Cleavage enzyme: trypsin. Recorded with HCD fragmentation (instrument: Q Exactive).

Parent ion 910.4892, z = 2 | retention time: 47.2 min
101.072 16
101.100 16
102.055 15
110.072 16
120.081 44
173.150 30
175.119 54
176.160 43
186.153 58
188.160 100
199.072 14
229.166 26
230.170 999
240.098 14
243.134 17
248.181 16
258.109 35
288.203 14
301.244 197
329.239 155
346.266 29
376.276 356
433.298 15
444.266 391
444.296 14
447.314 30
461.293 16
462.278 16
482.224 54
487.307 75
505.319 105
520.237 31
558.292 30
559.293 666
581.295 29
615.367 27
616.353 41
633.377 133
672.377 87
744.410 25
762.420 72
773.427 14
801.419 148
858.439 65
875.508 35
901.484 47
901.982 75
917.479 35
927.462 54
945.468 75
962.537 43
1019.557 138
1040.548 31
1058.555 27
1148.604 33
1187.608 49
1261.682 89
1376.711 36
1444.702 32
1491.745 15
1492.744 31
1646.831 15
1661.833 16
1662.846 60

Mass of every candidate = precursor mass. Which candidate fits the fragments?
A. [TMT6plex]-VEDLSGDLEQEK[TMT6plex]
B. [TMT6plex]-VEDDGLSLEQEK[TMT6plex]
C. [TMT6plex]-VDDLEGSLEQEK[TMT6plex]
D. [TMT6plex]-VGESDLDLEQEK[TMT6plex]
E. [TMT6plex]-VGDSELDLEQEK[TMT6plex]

C.

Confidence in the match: 0.99
Peak annotations:
101.072,imm(Q)
102.055,imm(E)
230.170,cleaved tag
240.098,internal-EQ-H2O
243.134,internal-LE
258.109,internal-EQ
301.244,a1
329.239,b1
376.276,y1
444.266,b2
487.307,y2-H2O
505.319,y2
559.293,b3
615.367,y3-H2O
616.353,y3-NH3
633.377,y3
672.377,b4
744.410,y4-H2O
762.420,y4
773.427,a5
801.419,b5
858.439,b6
875.508,y5
901.484,precursor-H2O^2+
901.982,precursor-NH3^2+
917.479,a7
927.462,b7-H2O
945.468,b7
962.537,y6
1019.557,y7
1040.548,b8-H2O
1058.555,b8
1148.604,y8
1187.608,b9
1261.682,y9
1376.711,y10
1444.702,b11
1491.745,y11